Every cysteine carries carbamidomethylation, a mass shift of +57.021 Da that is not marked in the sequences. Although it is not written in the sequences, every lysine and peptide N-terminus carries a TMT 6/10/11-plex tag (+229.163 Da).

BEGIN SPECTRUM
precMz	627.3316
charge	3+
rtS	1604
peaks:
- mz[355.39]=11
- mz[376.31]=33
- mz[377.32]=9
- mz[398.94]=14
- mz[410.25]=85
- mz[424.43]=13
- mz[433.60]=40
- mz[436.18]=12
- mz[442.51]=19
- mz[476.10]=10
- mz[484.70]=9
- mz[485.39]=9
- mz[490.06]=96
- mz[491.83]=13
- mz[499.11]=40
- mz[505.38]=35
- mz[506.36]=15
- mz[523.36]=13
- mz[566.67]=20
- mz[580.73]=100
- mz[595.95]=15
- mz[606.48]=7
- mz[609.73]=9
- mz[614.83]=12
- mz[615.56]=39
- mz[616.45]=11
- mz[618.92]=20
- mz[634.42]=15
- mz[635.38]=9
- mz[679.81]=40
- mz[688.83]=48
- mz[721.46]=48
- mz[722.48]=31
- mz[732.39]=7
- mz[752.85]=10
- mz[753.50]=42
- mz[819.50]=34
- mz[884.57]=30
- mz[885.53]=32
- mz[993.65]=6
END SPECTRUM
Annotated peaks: 376.31: y1 +K; 505.38: y2 +E; 634.42: y3 +E; 721.46: y4 +S; 884.57: y5 +Y; 355.39: b5++; 398.94: b6++ +S; 442.51: b7++ +S; 580.73: b9++ +LY; 688.83: b11++ +SE; 752.85: b12++ +E; 614.83: b10-H2O++; 499.11: b8++ or y6++; 377.32: y1 isotope; 506.36: y2 isotope
Candidate peptides:
#1 AAHEASSLYSEEK, probability 99%
Theoretical neutral mass: 1878.9729 Da
Precursor error: +0.0 ppm
Explained intensity: 41%
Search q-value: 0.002
Source protein: Tyrosine-protein phosphatase non-receptor type 23 (PTPN23, Q9H3S7)
Residues: 364-376
Precursor neutral mass: 1878.973 Da
Stretches of unproven order: A1-A5

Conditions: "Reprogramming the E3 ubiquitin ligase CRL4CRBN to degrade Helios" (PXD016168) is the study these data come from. Sample from Homo sapiens. The sample: run type: fraction series; strain: Jurkat; material: cells; health: T-cell acute lymphoblastic leukemia cell line; time: 4 hours; tmt channels: vehicle (DMSO) x3, ALV1 1 µM, ALV2 1 µM; fraction: 22. Digestion of the proteins employed trypsin. Fragmentation by CID; spectra measured on Orbitrap Fusion Lumos. MS2 resolution: low (0.5 m/z tolerance).